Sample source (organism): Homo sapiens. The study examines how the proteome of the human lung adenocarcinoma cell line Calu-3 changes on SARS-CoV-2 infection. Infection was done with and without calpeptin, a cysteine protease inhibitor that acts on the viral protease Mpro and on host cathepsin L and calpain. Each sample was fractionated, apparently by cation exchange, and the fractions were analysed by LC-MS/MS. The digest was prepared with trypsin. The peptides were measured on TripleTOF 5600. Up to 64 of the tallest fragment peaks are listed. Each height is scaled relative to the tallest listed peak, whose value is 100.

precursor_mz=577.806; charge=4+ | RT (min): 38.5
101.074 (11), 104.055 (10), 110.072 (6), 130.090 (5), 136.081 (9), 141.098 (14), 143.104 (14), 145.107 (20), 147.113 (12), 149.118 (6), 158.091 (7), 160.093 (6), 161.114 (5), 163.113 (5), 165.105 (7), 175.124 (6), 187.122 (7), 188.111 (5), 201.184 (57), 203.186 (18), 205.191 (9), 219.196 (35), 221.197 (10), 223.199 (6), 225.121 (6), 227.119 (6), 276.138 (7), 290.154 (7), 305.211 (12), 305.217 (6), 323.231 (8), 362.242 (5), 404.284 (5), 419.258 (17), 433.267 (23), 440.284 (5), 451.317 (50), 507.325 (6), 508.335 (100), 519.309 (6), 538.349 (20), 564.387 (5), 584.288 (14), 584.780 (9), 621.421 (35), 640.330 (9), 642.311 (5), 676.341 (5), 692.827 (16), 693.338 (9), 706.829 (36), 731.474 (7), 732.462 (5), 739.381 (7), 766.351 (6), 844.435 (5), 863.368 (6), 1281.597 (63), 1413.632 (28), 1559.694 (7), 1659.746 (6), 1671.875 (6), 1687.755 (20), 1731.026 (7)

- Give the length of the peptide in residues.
  15 residues long.

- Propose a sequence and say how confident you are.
  [iTRAQ8plex]-QSSSSRDDNMFQIGK[iTRAQ8plex]
Chance of being right: 90%

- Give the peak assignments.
  M immonium at 104.055, whole tag at 305.211, b1 at 433.267, y1 at 451.317, y2 at 508.335, b8 2+ at 584.288, y3 at 621.421, b10 2+ at 706.829, y4-NH3 at 732.462, b9 at 1281.597, b11 at 1559.694, b12 at 1687.755

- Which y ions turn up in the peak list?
  y1, y2 and y3.